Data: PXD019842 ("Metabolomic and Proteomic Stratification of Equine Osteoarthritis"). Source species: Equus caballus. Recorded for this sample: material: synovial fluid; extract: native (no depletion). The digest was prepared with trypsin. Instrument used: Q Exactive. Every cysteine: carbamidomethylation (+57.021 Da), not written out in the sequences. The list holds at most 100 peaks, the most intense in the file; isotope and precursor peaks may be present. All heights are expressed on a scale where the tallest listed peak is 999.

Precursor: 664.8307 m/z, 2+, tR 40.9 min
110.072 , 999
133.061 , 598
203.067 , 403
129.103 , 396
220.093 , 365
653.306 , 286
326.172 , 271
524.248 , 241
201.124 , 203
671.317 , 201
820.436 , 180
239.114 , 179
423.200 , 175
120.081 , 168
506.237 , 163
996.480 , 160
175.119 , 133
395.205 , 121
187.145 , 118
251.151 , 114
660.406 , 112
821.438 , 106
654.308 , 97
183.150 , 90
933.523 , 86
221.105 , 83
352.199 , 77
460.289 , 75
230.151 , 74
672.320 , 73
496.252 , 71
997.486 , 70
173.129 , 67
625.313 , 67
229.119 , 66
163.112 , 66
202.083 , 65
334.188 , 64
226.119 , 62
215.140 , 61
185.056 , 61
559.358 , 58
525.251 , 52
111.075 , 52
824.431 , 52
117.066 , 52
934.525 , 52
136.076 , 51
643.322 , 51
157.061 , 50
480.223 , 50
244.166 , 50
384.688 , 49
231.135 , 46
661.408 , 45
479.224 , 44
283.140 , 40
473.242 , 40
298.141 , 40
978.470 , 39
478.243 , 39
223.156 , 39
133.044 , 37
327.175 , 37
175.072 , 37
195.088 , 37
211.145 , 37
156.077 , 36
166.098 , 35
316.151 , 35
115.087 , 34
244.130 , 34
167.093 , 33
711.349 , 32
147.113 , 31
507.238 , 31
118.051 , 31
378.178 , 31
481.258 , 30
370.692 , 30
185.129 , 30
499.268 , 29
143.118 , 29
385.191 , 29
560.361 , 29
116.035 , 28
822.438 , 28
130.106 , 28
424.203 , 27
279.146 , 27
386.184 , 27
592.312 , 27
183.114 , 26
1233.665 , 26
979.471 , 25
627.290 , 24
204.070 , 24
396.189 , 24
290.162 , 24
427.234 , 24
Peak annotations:
  133.061 y1
  220.093 y2
  423.200 b4
  524.248 b5
  671.317 b6
  384.688 b7++
  996.480 b9
  116.035 y1-NH3
  202.083 y2-H2O
  203.067 y2-NH3
  316.151 y3-NH3
  506.237 b5-H2O
  653.306 b6-H2O
  978.470 b9-H2O
  395.205 a4
  496.252 a5
  643.322 a6
  173.129 int LS-CO
  183.114 int LS-H2O
  183.150 int PL-CO
  201.124 int LS
  211.145 int PL
  221.105 int HT-H2O
  223.156 int IH-CO
  229.119 int DI
  239.114 int HT
  251.151 int IH
  326.172 int PLD
  334.188 int IHT-H2O
  352.199 int IHT
  386.184 int HTF
  473.242 int FPLD
  499.268 int IHTF
  110.072 imm(H)
  120.081 imm(F)
  111.075 imm(H) isotope
  204.070 y2-NH3 isotope
  327.175 int PLD isotope
  385.191 b7++ isotope
  424.203 b4 isotope
  507.238 b5-H2O isotope
  525.251 b5 isotope
  654.308 b6-H2O isotope
  672.320 b6 isotope
  979.471 b9-H2O isotope
  997.486 b9 isotope
Proposed sequence: GDIHTFPLDLSN [very strong]
Modified residues: none
Error: +4.5 ppm
Intensity explained: 67%
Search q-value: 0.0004
Protein's organism: Equus caballus
Neutral mass: 1327.647 Da
Residues whose order the peaks leave open: G1-H4, L8-D9